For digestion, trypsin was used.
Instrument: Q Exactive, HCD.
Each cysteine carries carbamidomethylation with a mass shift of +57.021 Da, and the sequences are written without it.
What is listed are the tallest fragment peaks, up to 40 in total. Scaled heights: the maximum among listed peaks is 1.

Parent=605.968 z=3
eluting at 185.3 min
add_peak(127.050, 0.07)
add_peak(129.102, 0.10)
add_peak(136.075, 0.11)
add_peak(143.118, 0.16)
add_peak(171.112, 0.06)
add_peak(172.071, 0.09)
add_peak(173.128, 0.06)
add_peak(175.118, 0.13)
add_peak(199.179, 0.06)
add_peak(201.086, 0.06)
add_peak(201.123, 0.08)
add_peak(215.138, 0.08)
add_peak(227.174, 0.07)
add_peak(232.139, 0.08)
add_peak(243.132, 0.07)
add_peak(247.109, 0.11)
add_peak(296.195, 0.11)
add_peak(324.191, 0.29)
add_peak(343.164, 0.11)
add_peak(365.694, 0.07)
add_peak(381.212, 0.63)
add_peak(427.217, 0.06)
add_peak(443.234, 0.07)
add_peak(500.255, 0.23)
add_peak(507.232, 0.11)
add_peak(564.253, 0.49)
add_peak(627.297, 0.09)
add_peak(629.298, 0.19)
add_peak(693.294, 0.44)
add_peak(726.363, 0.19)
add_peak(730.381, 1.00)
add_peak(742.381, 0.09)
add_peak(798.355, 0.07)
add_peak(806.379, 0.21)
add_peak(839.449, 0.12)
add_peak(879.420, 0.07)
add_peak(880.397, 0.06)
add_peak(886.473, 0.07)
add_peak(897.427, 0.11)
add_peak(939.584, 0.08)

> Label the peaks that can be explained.
564.253 is y6, 693.294 is y7, 500.255 is y6-CH4SO, 806.379 is y8, 629.298 is y7-CH4SO, 175.118 is y1, 507.232 is y5, 897.427 is b9, 627.297 is internal PTVEAE, 172.071 is b2, 742.381 is y8-CH4SO, 232.139 is y2, 798.355 is b8, 879.420 is b9-H2O, 443.234 is y5-CH4SO, 427.217 is internal PTVE, 880.397 is b9-NH3

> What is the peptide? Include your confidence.
GNPTVEAEVLLEGGAM[Oxidation]GR
Conf.: 99%

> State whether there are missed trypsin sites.
Count: 0.

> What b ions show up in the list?
b2, b8 and b9.